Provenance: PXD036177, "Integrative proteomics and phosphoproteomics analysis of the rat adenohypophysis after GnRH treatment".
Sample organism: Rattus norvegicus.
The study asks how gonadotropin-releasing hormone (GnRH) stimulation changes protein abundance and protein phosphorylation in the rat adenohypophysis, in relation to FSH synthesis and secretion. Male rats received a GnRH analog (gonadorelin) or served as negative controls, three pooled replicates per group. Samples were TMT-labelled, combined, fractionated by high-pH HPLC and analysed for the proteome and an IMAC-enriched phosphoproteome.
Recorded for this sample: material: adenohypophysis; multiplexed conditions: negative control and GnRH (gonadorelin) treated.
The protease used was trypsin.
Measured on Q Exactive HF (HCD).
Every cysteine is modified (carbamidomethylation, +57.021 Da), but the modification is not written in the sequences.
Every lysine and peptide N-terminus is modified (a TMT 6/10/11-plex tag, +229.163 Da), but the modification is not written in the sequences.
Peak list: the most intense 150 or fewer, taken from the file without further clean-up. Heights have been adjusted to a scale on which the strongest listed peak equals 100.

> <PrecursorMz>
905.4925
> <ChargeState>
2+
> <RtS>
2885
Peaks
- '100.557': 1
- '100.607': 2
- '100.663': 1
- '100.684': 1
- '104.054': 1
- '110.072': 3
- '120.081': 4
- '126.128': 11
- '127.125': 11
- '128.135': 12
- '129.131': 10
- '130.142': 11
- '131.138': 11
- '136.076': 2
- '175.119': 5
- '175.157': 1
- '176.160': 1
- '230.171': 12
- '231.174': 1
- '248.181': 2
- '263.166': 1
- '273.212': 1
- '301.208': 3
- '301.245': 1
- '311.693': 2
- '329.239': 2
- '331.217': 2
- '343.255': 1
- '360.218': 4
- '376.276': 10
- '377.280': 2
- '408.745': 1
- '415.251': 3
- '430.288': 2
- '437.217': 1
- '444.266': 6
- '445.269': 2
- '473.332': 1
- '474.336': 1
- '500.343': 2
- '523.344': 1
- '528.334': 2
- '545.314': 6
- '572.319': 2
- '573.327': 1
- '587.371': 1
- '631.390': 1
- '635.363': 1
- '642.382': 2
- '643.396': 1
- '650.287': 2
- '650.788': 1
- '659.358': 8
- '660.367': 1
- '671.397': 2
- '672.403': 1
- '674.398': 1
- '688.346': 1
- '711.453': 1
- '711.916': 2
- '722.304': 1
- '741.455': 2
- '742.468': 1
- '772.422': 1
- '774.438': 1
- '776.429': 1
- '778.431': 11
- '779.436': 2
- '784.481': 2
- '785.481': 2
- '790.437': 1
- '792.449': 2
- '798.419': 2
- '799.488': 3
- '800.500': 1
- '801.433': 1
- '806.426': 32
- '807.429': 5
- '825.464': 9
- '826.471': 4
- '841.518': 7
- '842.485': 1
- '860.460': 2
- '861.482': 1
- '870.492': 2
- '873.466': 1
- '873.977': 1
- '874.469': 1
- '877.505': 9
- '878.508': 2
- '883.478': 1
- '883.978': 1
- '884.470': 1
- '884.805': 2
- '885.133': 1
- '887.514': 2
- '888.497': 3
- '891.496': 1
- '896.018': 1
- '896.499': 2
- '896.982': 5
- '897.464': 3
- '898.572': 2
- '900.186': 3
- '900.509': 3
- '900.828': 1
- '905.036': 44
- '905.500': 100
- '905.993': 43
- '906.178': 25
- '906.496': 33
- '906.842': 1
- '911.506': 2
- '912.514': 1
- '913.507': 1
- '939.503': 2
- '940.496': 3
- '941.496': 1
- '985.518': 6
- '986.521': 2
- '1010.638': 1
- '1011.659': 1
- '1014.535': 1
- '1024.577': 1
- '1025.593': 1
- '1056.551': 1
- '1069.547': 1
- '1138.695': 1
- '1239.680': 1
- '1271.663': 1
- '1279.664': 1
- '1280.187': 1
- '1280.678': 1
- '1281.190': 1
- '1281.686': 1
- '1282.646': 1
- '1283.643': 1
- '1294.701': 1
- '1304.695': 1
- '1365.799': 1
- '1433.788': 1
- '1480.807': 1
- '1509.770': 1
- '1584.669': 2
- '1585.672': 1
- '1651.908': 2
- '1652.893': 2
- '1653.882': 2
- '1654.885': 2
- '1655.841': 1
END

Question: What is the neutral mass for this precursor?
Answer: Neutral mass: 1808.970 Da; formula: (m/z − 1.00728) × 2.

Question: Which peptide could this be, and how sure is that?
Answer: ANINVEN[Deamidated]AFFTLAR
Match confidence: 99%

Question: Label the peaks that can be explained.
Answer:
- 120.081: immonium F
- 126.128: reporter ion
- 127.125: reporter ion
- 128.135: reporter ion
- 129.131: reporter ion
- 130.142: reporter ion
- 131.138: reporter ion
- 175.119: y1+
- 230.171: cleaved tag
- 231.174: cleaved tag iso1
- 273.212: a1+
- 301.208: b1+
- 415.251: b2+
- 500.343: a3+
- 528.334: b3+
- 642.382: b4+
- 741.455: b5+
- 825.464: y7+
- 826.471: y7+ iso1
- 870.492: b6+
- 896.982: parent-NH3++
- 940.496: y8+
- 941.496: y8+ iso1
- 985.518: b7+
- 986.521: b7+ iso1
- 1056.551: b8+
- 1069.547: y9+
- 1282.646: y11+
- 1283.643: y11+ iso1
- 1509.770: y13+

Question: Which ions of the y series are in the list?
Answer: y1, y7, y8, y9, y11 and y13.

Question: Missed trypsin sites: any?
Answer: It has none.

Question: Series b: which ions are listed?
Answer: b1, b2, b3, b4, b5, b6, b7 and b8.

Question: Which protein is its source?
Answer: Ras-related protein Rab-8A (Rab8a, P35280), residues 154 to 167.